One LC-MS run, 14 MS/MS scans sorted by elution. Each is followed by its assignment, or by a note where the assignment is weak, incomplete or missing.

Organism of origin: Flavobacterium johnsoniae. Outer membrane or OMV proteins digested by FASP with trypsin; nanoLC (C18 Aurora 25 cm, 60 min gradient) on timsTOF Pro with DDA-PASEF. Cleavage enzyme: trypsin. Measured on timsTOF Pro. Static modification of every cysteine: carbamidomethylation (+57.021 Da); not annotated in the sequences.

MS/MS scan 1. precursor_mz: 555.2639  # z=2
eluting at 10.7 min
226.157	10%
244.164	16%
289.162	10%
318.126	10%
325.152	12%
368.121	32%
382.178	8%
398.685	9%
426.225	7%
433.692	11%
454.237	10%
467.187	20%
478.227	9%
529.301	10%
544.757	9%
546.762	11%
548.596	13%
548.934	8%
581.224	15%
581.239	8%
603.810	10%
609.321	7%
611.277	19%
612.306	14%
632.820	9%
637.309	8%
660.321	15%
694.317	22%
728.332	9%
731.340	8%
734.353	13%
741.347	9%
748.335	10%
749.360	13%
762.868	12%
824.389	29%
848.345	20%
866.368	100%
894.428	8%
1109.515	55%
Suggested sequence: GDLNVHDDPK (0.90)
Modifications: none
Explained intensity: 53%
Peak annotations: y2 at 244.164; y5 at 611.277; y7 at 824.389; b8 at 866.368; b8++ at 433.692; y2-H2O at 226.157; b4-H2O at 382.178; b8-H2O at 848.345; p-NH3++ at 546.762; p at 1109.515; int(HDD) at 368.121; int(VHDD) at 467.187

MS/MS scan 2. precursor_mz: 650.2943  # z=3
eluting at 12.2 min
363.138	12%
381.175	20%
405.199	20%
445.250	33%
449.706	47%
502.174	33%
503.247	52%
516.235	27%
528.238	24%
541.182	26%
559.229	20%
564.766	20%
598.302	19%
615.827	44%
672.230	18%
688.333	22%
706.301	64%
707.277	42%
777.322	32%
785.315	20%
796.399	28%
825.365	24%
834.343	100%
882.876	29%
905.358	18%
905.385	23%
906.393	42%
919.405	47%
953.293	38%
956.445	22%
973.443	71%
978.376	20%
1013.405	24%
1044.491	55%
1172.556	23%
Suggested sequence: IADADKEETAAGAGDEEEK (0.90)
Modifications: none
Explained intensity: 40%
Peak annotations: y3 at 405.199; y6 at 706.301; y7 at 777.322; y8 at 834.343; y9 at 905.385; y16++ at 825.365; y17++ at 882.876; b9 at 973.443; b10 at 1044.491; b12 at 1172.556; y4-H2O at 516.235

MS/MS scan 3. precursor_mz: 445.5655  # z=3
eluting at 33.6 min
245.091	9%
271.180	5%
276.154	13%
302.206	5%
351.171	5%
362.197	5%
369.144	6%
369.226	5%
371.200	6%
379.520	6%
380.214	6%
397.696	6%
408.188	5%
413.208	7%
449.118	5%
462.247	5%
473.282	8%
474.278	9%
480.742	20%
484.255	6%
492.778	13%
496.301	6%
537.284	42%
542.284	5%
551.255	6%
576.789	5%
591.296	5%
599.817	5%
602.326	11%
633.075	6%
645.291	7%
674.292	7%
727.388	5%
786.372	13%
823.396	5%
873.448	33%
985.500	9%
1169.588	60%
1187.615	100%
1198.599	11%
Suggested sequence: FNLSDRENAIR (0.99)
Modifications: none
Explained intensity: 60%
Peak annotations: y4 at 473.282; y5 at 602.326; y7 at 873.448; y8++ at 480.742; y9++ at 537.284; y10 at 1187.615; y2-NH3 at 271.180; y6-NH3++ at 371.200; y10-H2O at 1169.588; b2-NH3 at 245.091

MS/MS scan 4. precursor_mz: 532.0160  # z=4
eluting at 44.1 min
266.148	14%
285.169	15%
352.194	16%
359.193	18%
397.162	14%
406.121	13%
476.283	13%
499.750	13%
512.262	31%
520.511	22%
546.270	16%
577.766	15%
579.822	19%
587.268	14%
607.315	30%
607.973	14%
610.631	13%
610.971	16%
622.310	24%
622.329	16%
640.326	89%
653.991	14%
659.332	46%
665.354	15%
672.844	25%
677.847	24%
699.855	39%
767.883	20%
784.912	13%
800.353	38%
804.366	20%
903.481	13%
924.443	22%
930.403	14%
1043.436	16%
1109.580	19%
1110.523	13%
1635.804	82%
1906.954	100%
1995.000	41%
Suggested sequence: MSSALTHILKNECPVCHK (0.90)
Modifications: only the fixed ones
Explained intensity: 45%
Peak annotations: y5 at 640.326; y6 at 800.353; y8 at 1043.436; y12++ at 767.883; y12+++ at 512.262; y13 at 1635.804; y15+++ at 607.315; y16 at 1906.954; int(LTH) at 352.194; int(SSAL) at 359.193; int(VCH) at 397.162

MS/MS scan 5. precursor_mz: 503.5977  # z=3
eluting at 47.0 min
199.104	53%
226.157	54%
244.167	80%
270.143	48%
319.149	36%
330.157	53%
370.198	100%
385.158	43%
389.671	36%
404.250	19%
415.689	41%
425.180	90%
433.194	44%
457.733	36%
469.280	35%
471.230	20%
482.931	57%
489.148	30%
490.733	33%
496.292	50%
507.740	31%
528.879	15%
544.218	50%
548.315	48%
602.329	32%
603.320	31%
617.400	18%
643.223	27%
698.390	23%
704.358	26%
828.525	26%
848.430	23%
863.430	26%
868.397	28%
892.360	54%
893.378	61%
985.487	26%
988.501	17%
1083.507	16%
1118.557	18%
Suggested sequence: HIHM[Oxidation]ENNILFPK (0.90)
Modifications: oxidation on M4
Explained intensity: 23%
Peak annotations: y2 at 244.167; y5 at 617.400; b6++ at 389.671; b7 at 892.360; b9 at 1118.557; y2-H2O at 226.157; b3-H2O at 370.198

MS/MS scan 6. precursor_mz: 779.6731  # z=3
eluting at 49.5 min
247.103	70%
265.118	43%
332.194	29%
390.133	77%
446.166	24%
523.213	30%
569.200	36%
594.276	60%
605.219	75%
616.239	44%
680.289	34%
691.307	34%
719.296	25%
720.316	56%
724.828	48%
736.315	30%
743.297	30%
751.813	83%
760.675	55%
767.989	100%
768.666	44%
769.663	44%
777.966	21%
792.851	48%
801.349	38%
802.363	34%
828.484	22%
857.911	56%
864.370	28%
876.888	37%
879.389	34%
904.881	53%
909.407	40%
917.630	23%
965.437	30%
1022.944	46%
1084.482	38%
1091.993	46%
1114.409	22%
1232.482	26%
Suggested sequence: EYDNTIVGSKDDYNEMMANK (0.90)
Modifications: none
Explained intensity: 36%
Peak annotations: y3 at 332.194; y5 at 594.276; y13++ at 751.813; y14++ at 801.349; y17++ at 965.437; y18++ at 1022.944; b6 at 736.315; y13-NH3++ at 743.297; y14-NH3++ at 792.851; b3-H2O at 390.133; b5-H2O at 605.219; b6-NH3 at 719.296; a2 at 265.118

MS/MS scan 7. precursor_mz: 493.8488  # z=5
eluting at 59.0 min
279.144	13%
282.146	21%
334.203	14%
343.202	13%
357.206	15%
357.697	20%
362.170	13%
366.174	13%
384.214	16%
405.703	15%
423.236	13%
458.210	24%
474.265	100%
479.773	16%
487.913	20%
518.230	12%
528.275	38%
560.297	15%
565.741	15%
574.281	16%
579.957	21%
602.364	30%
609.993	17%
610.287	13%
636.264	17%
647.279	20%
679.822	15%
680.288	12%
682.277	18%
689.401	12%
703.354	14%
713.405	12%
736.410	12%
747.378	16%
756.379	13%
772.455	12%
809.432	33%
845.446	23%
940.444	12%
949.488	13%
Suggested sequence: TMKDYNDIHFELIDQKGEIR (0.60)
Peak annotations: y4 at 474.265; y5 at 602.364; y7 at 845.446; y8++ at 479.773; y6-NH3 at 713.405; y6-NH3++ at 357.206; b4-H2O at 458.210

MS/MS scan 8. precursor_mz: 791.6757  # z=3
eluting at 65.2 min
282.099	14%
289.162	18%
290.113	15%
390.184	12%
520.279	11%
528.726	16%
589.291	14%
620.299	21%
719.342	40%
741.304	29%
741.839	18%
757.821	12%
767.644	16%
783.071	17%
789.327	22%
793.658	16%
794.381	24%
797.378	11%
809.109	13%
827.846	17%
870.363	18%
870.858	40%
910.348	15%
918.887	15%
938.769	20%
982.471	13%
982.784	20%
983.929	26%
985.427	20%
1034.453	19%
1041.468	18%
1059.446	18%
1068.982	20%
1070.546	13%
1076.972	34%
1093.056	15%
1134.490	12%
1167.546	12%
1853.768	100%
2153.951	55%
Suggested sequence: GYSVLNYMSSHDDGQPFDANR (0.90)
Modifications: none
Explained intensity: 35%
Peak annotations: y2 at 289.162; y6 at 719.342; y10 at 1134.490; y15++ at 870.363; y16 at 1853.768; y17++ at 983.929; y19++ at 1076.972; b5 at 520.279; b7 at 797.378; b15++ at 827.846; b3-H2O at 290.113

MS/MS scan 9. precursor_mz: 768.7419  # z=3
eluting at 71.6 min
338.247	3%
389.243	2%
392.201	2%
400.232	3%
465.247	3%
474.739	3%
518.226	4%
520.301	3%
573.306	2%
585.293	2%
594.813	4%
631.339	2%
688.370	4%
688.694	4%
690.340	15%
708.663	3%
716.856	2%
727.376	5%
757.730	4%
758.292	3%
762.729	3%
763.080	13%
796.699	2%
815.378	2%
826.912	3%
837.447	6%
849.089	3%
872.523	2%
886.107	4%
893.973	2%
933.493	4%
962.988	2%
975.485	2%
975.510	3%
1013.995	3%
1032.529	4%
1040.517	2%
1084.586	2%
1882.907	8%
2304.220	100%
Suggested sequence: EILFQKIDELEQKGEDITR (0.90)
Modifications: none
Explained intensity: 20%
Peak annotations: y3 at 389.243; y6 at 690.340; y10++ at 594.813; y12++ at 716.856; y14++ at 837.447; b5 at 631.339; b7 at 872.523; p-H2O+++ at 762.729; p-NH3+++ at 763.080

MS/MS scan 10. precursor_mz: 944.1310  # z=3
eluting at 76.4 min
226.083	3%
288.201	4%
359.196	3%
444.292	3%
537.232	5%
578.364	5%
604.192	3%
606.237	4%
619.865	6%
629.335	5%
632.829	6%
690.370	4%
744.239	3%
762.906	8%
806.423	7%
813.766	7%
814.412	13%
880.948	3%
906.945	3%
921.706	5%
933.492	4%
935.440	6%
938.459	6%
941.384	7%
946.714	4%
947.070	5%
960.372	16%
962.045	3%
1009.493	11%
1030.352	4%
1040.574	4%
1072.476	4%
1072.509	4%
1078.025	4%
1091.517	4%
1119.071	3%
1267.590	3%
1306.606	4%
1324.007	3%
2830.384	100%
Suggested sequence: IGKPISVSEQNEIESFEEYSEFLR (0.60)
Peak annotations: y2 at 288.201; y6 at 814.412; y8 at 1072.509; y10 at 1306.606; b14++ at 762.906; b15++ at 806.423; b6-H2O at 578.364; b12-H2O++ at 632.829; p-NH3+++ at 938.459

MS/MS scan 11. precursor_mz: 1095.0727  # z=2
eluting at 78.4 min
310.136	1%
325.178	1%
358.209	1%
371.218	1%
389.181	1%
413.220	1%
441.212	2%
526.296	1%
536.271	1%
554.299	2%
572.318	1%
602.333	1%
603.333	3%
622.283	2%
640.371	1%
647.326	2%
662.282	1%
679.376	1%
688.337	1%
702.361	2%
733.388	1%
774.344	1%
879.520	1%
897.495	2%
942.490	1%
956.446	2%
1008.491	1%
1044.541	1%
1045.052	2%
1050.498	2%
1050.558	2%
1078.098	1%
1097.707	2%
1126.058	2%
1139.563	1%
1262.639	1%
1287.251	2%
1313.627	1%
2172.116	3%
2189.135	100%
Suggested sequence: IKDGWTDVDVIITMPAVMGK (0.60)
Peak annotations: y6 at 602.333; y7 at 733.388; p at 2189.135

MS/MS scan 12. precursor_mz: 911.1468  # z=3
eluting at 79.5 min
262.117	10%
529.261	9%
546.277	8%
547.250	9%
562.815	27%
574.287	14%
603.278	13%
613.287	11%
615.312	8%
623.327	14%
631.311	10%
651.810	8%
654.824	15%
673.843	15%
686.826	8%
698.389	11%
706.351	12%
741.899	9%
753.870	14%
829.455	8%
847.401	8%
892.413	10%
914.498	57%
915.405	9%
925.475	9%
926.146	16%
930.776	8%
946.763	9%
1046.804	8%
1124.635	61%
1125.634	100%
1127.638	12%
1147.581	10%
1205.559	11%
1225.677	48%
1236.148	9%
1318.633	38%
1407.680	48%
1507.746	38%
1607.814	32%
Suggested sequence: FNPTSMTITETIAVTPLPLSNDAAVK (0.90)
Modifications: none
Explained intensity: 48%
Peak annotations: y9 at 914.498; y11 at 1124.635; y11++ at 562.815; y12 at 1225.677; y14++ at 698.389; b2 at 262.117; b5 at 547.250; b8 at 892.413; b13 at 1407.680; b15 at 1607.814; b11-H2O at 1205.559; b12-H2O at 1318.633; int(PTSMTI) at 631.311

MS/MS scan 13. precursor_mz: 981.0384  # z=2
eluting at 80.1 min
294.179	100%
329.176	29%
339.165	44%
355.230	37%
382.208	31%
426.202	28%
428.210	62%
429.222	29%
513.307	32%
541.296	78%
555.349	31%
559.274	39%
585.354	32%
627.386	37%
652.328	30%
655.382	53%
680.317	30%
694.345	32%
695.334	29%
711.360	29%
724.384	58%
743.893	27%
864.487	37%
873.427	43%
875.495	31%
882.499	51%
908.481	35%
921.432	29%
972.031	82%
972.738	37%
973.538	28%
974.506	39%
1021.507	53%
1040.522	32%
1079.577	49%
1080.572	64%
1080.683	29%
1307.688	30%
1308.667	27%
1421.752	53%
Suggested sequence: EAGVALIDIGGGTTDLAIFK (0.90)
Modifications: none
Explained intensity: 38%
Peak annotations: y2 at 294.179; y11 at 1079.577; y13 at 1307.688; b5 at 428.210; b6 at 541.296; b9 at 882.499; b4-H2O at 339.165; b9-H2O at 864.487; a6 at 513.307; p-H2O++ at 972.031; y11 isotope at 1080.572

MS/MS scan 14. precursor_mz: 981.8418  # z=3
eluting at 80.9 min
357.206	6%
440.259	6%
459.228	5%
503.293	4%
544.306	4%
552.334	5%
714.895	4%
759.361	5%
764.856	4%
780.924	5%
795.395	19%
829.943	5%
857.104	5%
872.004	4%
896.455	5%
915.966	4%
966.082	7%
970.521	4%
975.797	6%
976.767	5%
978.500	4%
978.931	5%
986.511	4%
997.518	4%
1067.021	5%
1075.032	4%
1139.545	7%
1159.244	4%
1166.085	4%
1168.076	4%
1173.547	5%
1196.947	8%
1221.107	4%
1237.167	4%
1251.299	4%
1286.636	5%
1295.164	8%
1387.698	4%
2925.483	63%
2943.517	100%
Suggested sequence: IGSVPVLEPHDIVAETLNTYEYLQSR (0.90)
Modifications: none
Explained intensity: 16%
Peak annotations: y4 at 503.293; y6 at 795.395; y9 at 1173.547; y10 at 1286.636; y11 at 1387.698; y18++ at 1075.032; y19++ at 1139.545; b4 at 357.206; b22++ at 1221.107